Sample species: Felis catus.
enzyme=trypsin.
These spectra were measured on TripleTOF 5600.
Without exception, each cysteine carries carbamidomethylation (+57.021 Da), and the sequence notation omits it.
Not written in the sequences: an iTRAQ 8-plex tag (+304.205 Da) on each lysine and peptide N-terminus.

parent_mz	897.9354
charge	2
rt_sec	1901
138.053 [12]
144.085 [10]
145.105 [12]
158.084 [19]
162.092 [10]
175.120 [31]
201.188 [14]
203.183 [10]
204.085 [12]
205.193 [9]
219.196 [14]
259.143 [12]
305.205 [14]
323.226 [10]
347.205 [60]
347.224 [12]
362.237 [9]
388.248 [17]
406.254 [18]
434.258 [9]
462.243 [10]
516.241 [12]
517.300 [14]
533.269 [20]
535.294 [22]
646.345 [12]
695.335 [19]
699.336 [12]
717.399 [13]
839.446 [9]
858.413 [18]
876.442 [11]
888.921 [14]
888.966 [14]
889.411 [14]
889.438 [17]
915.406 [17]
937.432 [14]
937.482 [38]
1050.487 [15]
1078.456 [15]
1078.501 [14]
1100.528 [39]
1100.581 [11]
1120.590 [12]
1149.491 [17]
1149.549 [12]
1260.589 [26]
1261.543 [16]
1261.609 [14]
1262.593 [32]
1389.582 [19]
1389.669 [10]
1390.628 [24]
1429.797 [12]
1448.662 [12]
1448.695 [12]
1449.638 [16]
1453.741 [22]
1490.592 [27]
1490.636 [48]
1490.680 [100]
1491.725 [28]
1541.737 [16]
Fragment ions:
175.12  y1
347.21  y3
533.27  y5
646.35  y6
717.40  y7
937.48  y9
1100.53  y10
1260.59  y11
406.25  b1
535.29  b2
695.34  b3
858.41  b4
915.41  b5
1078.50  b6
1262.59  b8
1448.66  b10
259.14  y2-NH3
516.24  y5-NH3
517.30  b2-H2O
1050.49  a6
888.92  p-H2O++
889.41  p-NH3++
Candidate: TECYGYALADATR
Assignment confidence: 99%
Mods: only the fixed ones
Chemical formula: C70[13C]7H119N20[15N]O26S
Monoisotopic mass: 1793.8561 Da
Precursor mass error: +0.1 ppm
Matched intensity: 40%
Bond coverage: 10 of 12
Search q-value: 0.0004
Protein: Serine/threonine-protein phosphatase (PPP5C, A0ABI8A694)
Residues: 149-161
Species: Felis catus
Stretches of unproven order: A9-D10, A11-T12